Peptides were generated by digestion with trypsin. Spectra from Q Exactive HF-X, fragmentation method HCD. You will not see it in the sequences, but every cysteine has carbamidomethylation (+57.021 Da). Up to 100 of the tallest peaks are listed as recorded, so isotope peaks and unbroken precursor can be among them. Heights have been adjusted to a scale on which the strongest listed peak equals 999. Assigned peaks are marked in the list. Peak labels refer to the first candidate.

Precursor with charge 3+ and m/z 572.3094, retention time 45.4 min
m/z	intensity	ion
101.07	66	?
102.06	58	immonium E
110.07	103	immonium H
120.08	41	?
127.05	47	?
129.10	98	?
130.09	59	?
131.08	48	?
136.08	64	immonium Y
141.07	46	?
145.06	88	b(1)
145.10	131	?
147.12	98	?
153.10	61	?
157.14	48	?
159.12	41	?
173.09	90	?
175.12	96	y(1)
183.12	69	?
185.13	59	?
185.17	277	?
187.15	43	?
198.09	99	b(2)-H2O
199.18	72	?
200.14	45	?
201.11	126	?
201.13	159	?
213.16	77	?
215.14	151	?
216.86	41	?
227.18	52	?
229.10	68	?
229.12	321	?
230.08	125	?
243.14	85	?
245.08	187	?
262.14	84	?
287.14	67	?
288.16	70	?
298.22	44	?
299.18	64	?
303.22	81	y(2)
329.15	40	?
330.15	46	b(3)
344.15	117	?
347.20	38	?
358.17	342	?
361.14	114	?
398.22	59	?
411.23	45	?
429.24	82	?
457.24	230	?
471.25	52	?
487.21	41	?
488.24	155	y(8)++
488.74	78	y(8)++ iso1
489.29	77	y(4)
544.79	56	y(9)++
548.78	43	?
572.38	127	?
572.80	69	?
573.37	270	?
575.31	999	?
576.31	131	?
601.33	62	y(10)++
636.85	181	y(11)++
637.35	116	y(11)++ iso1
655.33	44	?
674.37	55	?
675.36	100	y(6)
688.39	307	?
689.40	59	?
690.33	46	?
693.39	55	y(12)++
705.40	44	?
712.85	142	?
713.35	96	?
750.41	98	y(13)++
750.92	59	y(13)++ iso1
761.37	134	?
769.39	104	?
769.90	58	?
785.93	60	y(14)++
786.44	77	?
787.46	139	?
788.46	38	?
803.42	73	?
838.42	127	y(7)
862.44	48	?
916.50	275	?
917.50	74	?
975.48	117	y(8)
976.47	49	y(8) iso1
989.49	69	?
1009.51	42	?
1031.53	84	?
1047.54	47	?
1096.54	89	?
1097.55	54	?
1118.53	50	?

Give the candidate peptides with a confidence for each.
(+43.01)-TANIALIHYADGEKR (high)

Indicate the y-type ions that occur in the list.
y1, y2, y4, y6, y7, y8, y9, y10, y11, y12, y13 and y14.

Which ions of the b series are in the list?
b1 and b3.